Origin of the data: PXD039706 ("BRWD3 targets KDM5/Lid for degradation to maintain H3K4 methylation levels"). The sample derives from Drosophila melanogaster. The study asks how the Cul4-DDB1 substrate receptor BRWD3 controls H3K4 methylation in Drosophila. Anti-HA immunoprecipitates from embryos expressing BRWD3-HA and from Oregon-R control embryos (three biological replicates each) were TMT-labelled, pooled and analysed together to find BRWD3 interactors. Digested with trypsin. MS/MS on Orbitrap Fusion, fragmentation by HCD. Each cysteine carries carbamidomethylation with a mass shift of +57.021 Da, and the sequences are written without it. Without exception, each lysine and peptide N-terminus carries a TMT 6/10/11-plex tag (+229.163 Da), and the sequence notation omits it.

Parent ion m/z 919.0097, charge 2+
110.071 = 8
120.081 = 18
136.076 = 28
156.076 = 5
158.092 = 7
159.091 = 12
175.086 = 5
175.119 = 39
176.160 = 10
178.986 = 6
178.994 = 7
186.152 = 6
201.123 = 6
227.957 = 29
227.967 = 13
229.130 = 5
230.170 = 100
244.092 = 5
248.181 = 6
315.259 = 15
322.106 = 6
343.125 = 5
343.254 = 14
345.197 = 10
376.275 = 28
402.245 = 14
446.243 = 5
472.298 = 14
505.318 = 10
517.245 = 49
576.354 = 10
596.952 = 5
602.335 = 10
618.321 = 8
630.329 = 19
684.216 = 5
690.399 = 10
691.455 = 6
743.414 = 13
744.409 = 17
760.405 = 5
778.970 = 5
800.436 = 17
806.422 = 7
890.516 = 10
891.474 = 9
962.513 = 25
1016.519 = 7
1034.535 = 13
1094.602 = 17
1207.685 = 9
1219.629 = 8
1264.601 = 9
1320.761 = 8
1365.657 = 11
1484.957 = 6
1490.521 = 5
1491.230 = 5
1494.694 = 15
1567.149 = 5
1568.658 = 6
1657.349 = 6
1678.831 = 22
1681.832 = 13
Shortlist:
* DGDLLGFSINAEK 0.99
Mods: only the fixed ones | Chemical formula: C76[13C]8H135N17[15N]2O26 | Calculated mass: 1836.0035 Da | Mass error: +0.7 ppm | Observed mass: 1836.005 Da | Residues the ladder does not order: G2-D3
Fragment matches: {"y1": 376.28, "y2": 505.32, "y3": 576.35, "y4": 690.40, "y6": 890.52, "y8": 1094.60, "y9": 1207.69, "y10": 1320.76, "b1": 345.20, "b3": 517.25, "b4": 630.33, "b5": 743.41, "b6": 800.44, "b8": 1034.54, "b8-H2O": 1016.52, "a4": 602.34, "immonium F": 120.08, "intact tag": 230.17}